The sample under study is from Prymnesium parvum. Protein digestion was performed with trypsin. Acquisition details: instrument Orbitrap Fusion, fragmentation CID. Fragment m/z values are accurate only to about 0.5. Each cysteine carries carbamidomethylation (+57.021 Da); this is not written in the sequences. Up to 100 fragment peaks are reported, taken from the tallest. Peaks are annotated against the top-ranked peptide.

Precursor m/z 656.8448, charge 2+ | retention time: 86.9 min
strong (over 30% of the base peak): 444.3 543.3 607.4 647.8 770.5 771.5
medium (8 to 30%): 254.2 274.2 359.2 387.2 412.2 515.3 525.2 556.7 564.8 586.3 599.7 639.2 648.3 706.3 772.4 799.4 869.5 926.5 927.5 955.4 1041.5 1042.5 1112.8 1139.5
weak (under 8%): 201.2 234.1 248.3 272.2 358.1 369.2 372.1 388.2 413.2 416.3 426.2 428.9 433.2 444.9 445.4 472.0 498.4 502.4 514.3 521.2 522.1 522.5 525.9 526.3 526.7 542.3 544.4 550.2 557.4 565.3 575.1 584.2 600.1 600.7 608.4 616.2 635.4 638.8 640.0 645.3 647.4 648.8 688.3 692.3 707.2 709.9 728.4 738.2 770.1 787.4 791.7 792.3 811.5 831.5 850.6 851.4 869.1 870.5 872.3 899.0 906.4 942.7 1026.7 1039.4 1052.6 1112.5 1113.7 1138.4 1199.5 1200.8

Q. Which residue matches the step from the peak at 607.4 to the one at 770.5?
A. The difference is 163.1, which corresponds to tyrosine (Y), residue mass 163.1.

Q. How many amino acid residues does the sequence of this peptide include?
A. The peptide is 12 residues long.

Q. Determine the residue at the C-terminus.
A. R, that is, arginine.

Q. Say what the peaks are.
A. {"b(2)": 201.2, "b(3)-H2O": 254.2, "b(3)": 272.2, "y(2)": 274.2, "a(4)": 359.2, "b(4) or y(3)": 387.2, "a(5)": 416.3, "y(4) or b(5)": 444.3, "a(6)": 515.3, "b(6)-H2O": 525.2, "b(6)": 543.3, "b(6) iso1": 544.4, "y(10) 2+": 556.7, "y(5)": 607.4, "y(5) iso1": 608.4, "prec-H2O 2+": 647.8, "b(7)-H2O": 688.3, "b(7)": 706.3, "b(7) iso1": 707.2, "y(6)": 770.5, "y(6) iso1": 771.5, "y(7)": 869.5, "y(7) iso1": 870.5, "b(9) or y(8)": 926.5, "y(9)": 1041.5, "y(9) iso1": 1042.5}

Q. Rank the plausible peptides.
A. LSADGVYYGLVR (confidence 99%)

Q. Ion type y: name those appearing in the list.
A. y2, y5, y6, y7, y9 and y10.